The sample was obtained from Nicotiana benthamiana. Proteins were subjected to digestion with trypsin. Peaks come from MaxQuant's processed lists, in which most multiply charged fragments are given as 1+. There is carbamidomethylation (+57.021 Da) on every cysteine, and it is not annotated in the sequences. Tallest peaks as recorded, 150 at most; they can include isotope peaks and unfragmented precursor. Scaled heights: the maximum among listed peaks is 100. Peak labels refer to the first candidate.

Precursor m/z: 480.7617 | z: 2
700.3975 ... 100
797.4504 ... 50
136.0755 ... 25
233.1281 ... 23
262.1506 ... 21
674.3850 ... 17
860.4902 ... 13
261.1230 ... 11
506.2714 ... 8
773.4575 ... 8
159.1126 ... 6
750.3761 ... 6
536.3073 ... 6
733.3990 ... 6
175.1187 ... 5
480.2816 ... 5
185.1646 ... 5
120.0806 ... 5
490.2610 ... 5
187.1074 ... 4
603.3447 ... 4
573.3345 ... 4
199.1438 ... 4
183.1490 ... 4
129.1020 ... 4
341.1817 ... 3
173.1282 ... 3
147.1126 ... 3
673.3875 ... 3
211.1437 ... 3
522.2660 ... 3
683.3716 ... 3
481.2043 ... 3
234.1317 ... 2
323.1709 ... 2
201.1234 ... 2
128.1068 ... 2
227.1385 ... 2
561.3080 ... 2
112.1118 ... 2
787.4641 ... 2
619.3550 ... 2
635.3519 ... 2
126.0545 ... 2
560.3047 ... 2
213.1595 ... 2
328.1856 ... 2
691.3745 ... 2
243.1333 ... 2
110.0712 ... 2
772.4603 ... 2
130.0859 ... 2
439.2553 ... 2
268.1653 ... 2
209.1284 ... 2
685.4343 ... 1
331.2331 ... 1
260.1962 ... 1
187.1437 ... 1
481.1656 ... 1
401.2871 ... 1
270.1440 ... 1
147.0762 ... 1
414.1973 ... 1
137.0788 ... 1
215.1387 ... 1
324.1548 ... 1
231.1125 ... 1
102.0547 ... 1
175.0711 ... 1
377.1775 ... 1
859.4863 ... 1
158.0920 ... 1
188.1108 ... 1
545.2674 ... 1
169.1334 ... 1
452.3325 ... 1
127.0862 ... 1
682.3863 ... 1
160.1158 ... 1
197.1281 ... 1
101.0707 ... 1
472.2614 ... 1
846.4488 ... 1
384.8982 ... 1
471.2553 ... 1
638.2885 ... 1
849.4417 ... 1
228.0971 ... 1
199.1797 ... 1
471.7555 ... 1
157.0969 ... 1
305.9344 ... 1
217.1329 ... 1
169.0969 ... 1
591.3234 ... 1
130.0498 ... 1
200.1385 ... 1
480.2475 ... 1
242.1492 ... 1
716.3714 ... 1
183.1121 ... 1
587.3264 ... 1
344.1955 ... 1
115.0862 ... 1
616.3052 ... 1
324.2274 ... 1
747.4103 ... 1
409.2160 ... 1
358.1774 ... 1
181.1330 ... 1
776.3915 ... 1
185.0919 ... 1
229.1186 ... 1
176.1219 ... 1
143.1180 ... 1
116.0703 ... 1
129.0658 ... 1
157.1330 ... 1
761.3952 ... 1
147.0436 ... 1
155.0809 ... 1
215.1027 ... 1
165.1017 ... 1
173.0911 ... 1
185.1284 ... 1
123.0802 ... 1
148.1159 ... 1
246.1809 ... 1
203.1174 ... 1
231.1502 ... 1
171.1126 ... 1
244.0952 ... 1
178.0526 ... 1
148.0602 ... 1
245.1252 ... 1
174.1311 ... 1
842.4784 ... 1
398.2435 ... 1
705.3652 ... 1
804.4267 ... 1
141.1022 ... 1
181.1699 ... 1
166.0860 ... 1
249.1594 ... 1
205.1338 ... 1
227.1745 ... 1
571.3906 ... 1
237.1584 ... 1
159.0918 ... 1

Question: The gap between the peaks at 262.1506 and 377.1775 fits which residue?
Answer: Observed 115.0269, residue mass 115.0269, matched to aspartate (D).

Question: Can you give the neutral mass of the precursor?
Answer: 959.509 Da, calculated as (m/z − 1.00728) × 2.

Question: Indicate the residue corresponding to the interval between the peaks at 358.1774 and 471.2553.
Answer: The two peaks differ by 113.0779; this matches leucine or isoleucine (L/I), residue mass 113.0841.

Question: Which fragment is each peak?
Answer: 175.1187 is y1 +R | 262.1506 is y2 +S | 377.1775 is y3 +D | 490.2610 is y4 +L | 603.3447 is y5 +I | 700.3975 is y6 +P | 797.4504 is y7 +P | 261.1230 is b2 +YP | 358.1774 is b3 +P | 471.2553 is b4 +I | 158.0920 is y1-NH3 | 245.1252 is y2-NH3 | 682.3863 is y6-H2O | 683.3716 is y6-NH3 | 233.1281 is a2 | 183.1490 is internal PI-CO | 199.1797 is internal IL-CO | 201.1234 is internal LD-CO | 211.1437 is internal PI | 227.1745 is internal IL | 229.1186 is internal LD | 324.2274 is internal PIL | 439.2553 is internal PILD | 536.3073 is internal PPILD | 136.0755 is Imm-Y | 137.0788 is Imm-Y isotope | 176.1219 is y1 isotope | 234.1317 is a2 isotope

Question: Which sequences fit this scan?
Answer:
* YPPILDSR (confidence 0.99)

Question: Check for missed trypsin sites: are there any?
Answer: It has none.

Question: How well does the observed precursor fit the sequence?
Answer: Taking 480.7611 as the calculated m/z, the error equals +1.3 ppm.

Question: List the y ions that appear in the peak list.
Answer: y1, y2, y3, y4, y5, y6 and y7.

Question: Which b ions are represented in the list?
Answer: b2, b3 and b4.